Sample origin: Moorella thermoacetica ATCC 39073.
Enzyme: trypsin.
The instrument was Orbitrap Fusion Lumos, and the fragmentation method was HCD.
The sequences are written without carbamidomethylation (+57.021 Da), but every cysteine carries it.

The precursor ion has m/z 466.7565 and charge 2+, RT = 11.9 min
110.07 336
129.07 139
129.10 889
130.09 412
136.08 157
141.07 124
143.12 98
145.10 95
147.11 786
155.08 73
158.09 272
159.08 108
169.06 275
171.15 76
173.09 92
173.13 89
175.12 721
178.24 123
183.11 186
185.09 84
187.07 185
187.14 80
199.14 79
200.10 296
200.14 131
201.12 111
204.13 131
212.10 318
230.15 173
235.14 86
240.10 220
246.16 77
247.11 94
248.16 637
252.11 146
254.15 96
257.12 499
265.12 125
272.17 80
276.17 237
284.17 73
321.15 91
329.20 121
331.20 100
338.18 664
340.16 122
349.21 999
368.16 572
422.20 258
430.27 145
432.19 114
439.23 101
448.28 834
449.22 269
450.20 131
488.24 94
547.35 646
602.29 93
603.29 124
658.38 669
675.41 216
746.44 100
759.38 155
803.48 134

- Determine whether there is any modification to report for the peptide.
  No, none to report.

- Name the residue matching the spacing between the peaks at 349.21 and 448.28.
  Observed difference: 99.07. Matching residue: valine (V). Residue mass: 99.07.

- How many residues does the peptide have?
  It has 9 residues.

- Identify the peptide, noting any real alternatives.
  EGAQVVTTK
Match probability: 0.99

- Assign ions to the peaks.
  int. GA = 129.07, y1-H2O+ = 129.10, y1-NH3+ = 130.09, y1+ = 147.11, a2+ = 159.08, b2-H2O+ = 169.06, int. VV-CO = 171.15, int. VT-CO = 173.13, int. VT-H2O = 183.11, b2+ = 187.07, int. VV = 199.14, int. AQ = 200.10, int. VT = 201.12, y2-H2O+ = 230.15, b3-H2O+ = 240.10, y2+ = 248.16, int. GAQ = 257.12, y6-H2O++ = 329.20, y3-H2O+ = 331.20, y3+ = 349.21, b4-H2O+ = 368.16, y4-H2O+ = 430.27, y4+ = 448.28, y5+ = 547.35, y6-NH3+ = 658.38, y6+ = 675.41, y7+ = 746.44

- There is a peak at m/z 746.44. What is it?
  m/z 746.44 is due to y7+, that is, the last 7 residues (AQVVTTK), charge 1+.

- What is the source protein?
  Stage 0 sporulation protein A homolog (Moth_2152, Q2RGJ8), residues 211 to 219.

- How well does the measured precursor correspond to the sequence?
  The calculated m/z equals 466.7560; accordingly, the error equals +1.1 ppm.